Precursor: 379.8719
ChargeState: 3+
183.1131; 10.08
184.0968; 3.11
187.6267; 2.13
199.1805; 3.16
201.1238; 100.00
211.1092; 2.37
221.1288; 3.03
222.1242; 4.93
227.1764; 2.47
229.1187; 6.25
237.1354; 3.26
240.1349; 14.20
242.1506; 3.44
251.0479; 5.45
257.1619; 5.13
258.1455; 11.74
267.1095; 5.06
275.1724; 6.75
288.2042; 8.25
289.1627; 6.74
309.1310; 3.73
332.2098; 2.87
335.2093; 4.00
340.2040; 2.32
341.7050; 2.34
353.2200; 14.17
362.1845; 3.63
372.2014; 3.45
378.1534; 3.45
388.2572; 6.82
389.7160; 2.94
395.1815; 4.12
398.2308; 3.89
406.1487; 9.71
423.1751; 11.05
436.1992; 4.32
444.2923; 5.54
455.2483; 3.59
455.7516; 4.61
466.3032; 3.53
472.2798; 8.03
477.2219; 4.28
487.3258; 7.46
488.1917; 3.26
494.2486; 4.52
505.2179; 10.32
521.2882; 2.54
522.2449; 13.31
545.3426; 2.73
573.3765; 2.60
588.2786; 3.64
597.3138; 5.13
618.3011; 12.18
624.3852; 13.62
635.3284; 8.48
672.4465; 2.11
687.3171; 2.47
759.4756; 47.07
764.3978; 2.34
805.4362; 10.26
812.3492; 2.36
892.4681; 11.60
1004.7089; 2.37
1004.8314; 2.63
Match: DLNGNHVIQK - 0.99
Mods: none; Chemical formula: C48H80N16O16; Calculated mass: 1136.5938 Da; Precursor mass error: +0.0 ppm; Intensity explained: 40%; Neutral mass: 1136.594 Da; Order not shown by the fragments: D1-L2, G4-N5, Q9-K10
Annotation: 201.12 is a2; 211.11 is b2-H2O; 229.12 is b2; 257.16 is y2-H2O; 258.15 is y2-NH3; 275.17 is y2; 309.13 is internal-GNH; 388.26 is y3; 389.72 is y7-NH3++; 398.23 is y7++; 423.18 is internal-NGNH; 455.25 is y8++; 487.33 is y4; 624.39 is y5; 892.47 is y8-NH3

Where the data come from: The material is from Saccharomyces cerevisiae. Sample conditions: material: affinity pull-down eluate. Proteolysis: trypsin. Data were collected on Orbitrap Fusion Lumos. Fragment peaks have been charge-reduced to 1+ wherever their charge could be determined.